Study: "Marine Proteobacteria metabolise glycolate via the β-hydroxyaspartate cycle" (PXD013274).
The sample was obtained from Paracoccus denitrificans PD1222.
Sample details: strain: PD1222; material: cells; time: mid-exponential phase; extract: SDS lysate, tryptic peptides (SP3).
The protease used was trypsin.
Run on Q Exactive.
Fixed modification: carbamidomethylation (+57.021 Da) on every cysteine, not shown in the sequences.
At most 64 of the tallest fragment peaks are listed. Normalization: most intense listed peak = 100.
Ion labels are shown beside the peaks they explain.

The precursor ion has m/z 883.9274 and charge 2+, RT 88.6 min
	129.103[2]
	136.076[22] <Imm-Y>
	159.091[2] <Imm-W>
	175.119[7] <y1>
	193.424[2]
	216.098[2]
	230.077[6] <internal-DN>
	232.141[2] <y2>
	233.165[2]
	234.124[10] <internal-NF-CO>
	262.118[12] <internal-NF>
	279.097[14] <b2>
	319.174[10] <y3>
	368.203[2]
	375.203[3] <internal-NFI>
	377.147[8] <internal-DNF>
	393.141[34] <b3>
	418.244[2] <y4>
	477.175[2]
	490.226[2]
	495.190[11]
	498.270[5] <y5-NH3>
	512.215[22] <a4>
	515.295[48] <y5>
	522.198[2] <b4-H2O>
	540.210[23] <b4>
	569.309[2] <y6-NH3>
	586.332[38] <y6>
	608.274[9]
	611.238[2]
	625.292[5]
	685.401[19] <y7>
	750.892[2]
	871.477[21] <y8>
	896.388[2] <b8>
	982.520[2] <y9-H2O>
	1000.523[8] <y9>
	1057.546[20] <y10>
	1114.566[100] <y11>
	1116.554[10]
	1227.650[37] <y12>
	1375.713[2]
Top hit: YDNFIGGEWVAPVSGR (99%)
PTMs: none; Precursor mass error: -1.2 ppm; Matched intensity: 90%; Bond coverage: 14 of 15; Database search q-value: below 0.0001; Species: Paracoccus denitrificans; Precursor neutral mass: 1765.840 Da; Order not fixed by the main ion series: Y1-D2